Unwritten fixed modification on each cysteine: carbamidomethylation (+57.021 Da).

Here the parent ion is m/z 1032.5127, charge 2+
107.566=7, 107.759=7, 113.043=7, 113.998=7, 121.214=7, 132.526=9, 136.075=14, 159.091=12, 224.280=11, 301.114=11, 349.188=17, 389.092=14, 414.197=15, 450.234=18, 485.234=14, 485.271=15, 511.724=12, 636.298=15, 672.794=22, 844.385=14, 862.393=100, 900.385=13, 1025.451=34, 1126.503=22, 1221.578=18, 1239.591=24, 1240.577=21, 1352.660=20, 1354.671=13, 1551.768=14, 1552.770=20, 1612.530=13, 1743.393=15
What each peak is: y2+ = 349.188, y3+ = 450.234, y5+ = 636.298, y7+ = 862.393, y8+ = 1025.451, y9+ = 1126.503, y10+ = 1239.591, y11+ = 1352.660, y13+ = 1551.768, b4+ = 414.197, y7-H2O+ = 844.385, y10-H2O+ = 1221.578, int ENG = 301.114, imm(Y) = 136.075, imm(W) = 159.091, y13+ M+1 = 1552.770
Likeliest peptide: IENGVAQLLTYPEDATW[Oxidation]K
Chance of being right: 0.75
Observed mass: 2063.011 Da

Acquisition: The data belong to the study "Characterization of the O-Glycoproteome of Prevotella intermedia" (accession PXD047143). Taxon: Prevotella intermedia ATCC 25611 = DSM 20706. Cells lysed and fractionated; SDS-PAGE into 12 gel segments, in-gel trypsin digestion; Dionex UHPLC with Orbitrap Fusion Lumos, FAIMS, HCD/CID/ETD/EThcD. Recorded for this sample: strain: ATCC 25611. Enzyme used for proteolysis: trypsin. Acquired on Orbitrap Fusion Lumos.